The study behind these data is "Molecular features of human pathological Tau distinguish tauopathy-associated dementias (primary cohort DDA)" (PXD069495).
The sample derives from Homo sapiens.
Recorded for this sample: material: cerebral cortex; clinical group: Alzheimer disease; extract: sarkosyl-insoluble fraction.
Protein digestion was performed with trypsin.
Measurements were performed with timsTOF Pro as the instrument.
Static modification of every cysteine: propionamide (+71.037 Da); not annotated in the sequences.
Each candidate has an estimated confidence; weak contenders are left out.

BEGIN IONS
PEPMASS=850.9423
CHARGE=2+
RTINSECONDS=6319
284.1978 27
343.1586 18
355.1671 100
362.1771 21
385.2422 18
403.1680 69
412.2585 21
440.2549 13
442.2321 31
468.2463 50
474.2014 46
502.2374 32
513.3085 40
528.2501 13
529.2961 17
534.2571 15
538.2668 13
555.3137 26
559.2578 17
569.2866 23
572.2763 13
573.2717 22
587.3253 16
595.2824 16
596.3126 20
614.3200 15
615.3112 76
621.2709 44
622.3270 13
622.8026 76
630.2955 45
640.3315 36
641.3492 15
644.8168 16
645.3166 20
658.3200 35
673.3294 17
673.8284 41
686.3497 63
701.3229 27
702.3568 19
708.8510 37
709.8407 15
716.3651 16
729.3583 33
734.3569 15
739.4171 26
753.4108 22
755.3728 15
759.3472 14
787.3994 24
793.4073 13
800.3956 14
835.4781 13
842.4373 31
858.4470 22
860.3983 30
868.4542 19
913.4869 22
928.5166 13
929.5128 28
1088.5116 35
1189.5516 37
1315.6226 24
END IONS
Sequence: none found
Observed mass: 1699.870 Da